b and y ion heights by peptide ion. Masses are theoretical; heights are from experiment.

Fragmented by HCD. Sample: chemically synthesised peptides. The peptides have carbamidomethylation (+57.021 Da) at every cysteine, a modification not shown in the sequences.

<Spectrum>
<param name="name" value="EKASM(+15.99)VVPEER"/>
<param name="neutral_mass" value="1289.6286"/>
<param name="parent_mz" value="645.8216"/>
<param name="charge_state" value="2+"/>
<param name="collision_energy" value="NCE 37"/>
<mz_values>175.12 258.14 304.16 315.17 329.18 416.21 433.20 530.26 581.30 629.33 662.32 728.39 761.39 875.43 962.46 1033.50</mz_values>
<intensity_values>28 11 48 4 26 2 4 100 8 44 2 41 2 7 17 18</intensity_values>
<ion>"y1+" "b2+" "y2+" "y5++" "b3+" "b4+" "y3+" "y4+" "y10++" "y5+" "b6+" "y6+" "b7+" "y7+" "y8+" "y9+"</ion>
</Spectrum>

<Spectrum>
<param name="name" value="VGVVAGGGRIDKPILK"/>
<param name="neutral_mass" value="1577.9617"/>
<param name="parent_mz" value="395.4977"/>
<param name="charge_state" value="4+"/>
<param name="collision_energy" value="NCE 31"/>
<mz_values>147.11 157.10 235.67 256.17 260.20 355.23 373.28 385.24 408.92 433.76 470.33 520.33 548.85 577.36 612.87 662.41 866.52</mz_values>
<intensity_values>14 30 4 22 24 2 2 3 3 6 11 1 13 71 100 37 1</intensity_values>
<ion>"y1+" "b2+" "y4++" "b3+" "y2+" "b4+" "y3+" "y11+++" "y12+++" "b10++" "y4+" "y9++" "y10++" "y11++" "y12++" "y13++" "b10+"</ion>
</Spectrum>

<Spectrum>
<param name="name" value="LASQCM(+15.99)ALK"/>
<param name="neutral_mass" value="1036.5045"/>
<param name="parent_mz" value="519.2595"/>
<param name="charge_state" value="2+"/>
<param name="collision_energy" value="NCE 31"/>
<mz_values>147.11 185.13 260.20 272.16 331.23 383.68 427.20 462.72 478.27 638.30 707.29 766.36 778.32 853.39 924.43</mz_values>
<intensity_values>47 58 8 6 7 8 13 2 11 50 5 19 3 100 50</intensity_values>
<ion>"y1+" "b2+" "y2+" "b3+" "y3+" "y6++" "y7++" "y8++" "y4+" "y5+" "b6+" "y6+" "b7+" "y7+" "y8+"</ion>
</Spectrum>

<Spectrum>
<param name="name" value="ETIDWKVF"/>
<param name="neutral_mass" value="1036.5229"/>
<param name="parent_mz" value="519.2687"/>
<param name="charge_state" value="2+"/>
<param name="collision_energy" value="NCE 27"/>
<mz_values>166.09 231.10 265.15 393.25 404.22 579.33 694.36 807.44 872.45</mz_values>
<intensity_values>87 38 18 73 26 52 100 36 17</intensity_values>
<ion>"y1+" "b2+" "y2+" "y3+" "y6++" "y4+" "y5+" "y6+" "b7+"</ion>
</Spectrum>

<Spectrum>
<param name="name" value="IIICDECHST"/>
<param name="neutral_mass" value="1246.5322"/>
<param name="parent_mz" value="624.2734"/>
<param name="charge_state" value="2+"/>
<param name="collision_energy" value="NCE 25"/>
<mz_values>207.10 227.18 340.26 344.16 454.65 500.29 504.19 511.19 521.23 564.74 567.73 633.23 748.26 908.29 1021.37 1134.46</mz_values>
<intensity_values>1 74 9 4 6 2 5 62 1 3 7 6 20 58 100 8</intensity_values>
<ion>"y2+" "b2+" "b3+" "y3+" "y7++" "b4+" "y4+" "y8++" "b8++" "b9++" "y9++" "y5+" "y6+" "y7+" "y8+" "y9+"</ion>
</Spectrum>

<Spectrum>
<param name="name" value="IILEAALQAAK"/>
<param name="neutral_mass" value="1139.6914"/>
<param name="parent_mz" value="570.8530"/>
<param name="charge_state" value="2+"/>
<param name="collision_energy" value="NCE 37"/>
<mz_values>147.11 218.15 227.18 289.19 340.26 401.23 417.25 469.30 530.33 601.37 611.38 672.40 801.45 914.53 1027.61</mz_values>
<intensity_values>10 10 100 30 7 2 31 2 24 23 2 50 36 52 5</intensity_values>
<ion>"y1+" "y2+" "b2+" "y3+" "b3+" "y8++" "y4+" "b4+" "y5+" "y6+" "b6+" "y7+" "y8+" "y9+" "y10+"</ion>
</Spectrum>

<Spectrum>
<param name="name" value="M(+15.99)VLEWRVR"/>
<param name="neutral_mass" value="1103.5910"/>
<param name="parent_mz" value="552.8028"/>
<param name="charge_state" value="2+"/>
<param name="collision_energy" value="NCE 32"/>
<mz_values>175.12 247.11 274.19 308.69 360.20 373.21 416.21 429.75 430.29 479.29 489.24 616.37 745.41 831.42 858.49 930.49 957.56</mz_values>
<intensity_values>100 45 20 99 28 8 2 41 3 27 13 44 23 10 33 11 3</intensity_values>
<ion>"y1+" "b2+" "y2+" "y4++" "b3+" "y5++" "b6++" "y6++" "y3+" "y7++" "b4+" "y4+" "y5+" "b6+" "y6+" "b7+" "y7+"</ion>
</Spectrum>